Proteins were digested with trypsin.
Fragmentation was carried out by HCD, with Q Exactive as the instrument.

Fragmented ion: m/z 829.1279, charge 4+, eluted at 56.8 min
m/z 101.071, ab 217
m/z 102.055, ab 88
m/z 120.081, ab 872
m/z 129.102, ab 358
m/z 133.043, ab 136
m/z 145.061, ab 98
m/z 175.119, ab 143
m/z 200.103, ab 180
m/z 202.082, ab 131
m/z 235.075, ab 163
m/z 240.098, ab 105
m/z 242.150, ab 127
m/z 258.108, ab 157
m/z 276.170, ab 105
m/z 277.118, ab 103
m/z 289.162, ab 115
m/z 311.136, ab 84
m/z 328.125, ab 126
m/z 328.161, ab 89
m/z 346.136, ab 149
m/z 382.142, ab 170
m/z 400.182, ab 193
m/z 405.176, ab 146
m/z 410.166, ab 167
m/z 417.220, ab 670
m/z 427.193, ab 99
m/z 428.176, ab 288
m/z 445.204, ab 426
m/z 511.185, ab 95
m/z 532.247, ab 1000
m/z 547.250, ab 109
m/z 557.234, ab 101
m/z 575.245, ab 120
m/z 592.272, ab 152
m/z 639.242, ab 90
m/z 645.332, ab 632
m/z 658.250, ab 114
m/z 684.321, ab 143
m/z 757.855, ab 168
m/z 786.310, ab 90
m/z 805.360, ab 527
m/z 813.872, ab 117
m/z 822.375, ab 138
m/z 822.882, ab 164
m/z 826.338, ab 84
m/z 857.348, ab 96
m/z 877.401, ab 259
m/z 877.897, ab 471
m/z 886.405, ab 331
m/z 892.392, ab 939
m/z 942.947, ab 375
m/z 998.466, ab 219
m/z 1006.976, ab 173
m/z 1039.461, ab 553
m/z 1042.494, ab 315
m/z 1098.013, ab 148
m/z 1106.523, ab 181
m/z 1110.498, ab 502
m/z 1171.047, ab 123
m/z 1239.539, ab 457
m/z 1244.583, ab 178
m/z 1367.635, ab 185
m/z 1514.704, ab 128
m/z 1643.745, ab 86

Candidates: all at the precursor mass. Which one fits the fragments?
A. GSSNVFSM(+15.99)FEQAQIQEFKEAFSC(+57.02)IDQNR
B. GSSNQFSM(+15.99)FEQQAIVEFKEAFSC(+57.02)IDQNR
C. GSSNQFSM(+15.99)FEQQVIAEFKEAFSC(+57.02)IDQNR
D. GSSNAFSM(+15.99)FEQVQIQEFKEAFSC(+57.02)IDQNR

The answer is A, GSSNVFSM(+15.99)FEQAQIQEFKEAFSC(+57.02)IDQNR. b and y ion matches: 28 for A, 18 for B, 18 for C and 21 for D.

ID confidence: 99%
Annotated peaks:
imm Q: 101.071
imm E: 102.055
imm F: 120.081
imm C(cam): 133.043
b2: 145.061
y1: 175.119
QA internal: 200.103
SN internal: 202.082
SM(+15.99) internal: 235.075
EQ-H2O internal: 240.098
QI internal: 242.150
EQ internal: 258.108
FK internal: 276.170
FE internal: 277.118
y2: 289.162
b4-H2O: 328.125
QAQ internal: 328.161
b4: 346.136
FSM(+15.99) internal: 382.142
FEQ internal: 405.176
y3: 417.220
b5-H2O: 427.193
b5-NH3: 428.176
b5: 445.204
SM(+15.99)FE internal: 511.185
y4: 532.247
b6-NH3: 575.245
b6: 592.272
y5: 645.332
y11++: 684.321
y12++: 757.855
y6: 805.360
y13++: 822.375
y13++ iso1: 822.882
b8: 826.338
y14-H2O++: 877.401
y14-NH3++: 877.897
y14++: 886.405
y7: 892.392
y15++: 942.947
y16-NH3++: 998.466
y16++: 1006.976
y8: 1039.461
y17++: 1042.494
y18-NH3++: 1098.013
y18++: 1106.523
y9: 1110.498
y19++: 1171.047
y10: 1239.539
y20++: 1244.583
y11: 1367.635
y12: 1514.704
y13: 1643.745